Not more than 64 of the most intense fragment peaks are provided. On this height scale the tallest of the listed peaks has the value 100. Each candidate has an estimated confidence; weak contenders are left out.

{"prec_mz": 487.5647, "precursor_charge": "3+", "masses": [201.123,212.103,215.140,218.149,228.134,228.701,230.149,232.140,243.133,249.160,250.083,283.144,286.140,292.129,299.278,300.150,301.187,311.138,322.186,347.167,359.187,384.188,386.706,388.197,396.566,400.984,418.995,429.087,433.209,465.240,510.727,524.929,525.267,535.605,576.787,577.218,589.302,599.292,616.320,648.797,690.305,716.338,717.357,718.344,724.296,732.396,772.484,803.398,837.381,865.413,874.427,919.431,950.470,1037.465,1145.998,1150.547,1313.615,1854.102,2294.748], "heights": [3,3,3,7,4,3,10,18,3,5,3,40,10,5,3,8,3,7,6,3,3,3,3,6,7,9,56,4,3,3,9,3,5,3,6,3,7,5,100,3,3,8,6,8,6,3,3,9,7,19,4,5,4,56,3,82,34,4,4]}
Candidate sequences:
1. FYID[Carbamidomethyl]FENKDGR (0.90)
Elemental formula: C66H93N17O21; Calculated mass: 1459.6732 Da; Precursor mass error: -0.6 ppm; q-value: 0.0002; Order not fixed by the main ion series: N7-K8, G10-R11
Fragment assignments:
1150.547: y9
1037.465: y8
283.144: a2
1313.615: y10
865.413: y7
232.140: y2
286.140: ID[Carbamidomethyl] internal
510.727: y8-NH3 2+
718.344: y6
311.138: b2
589.302: y5
433.209: y7 2+
347.167: y3
648.797: y10-NH3 2+
384.188: y9 3+

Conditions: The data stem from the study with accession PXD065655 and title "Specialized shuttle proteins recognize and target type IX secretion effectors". The sample was prepared from Flavobacterium johnsoniae. Sample details: strain: CJ1827 (streptomycin-resistant derivative of ATCC 17061); material: cell lysate; medium: Casitone Yeast Extract (CYE); extract: anti-GFP co-immunoprecipitation after DSSO cross-linking. Cleaved with trypsin. Instrument: Q Exactive Plus. The peak lists were processed by MaxQuant, which moves fragments of known charge to their 1+ m/z.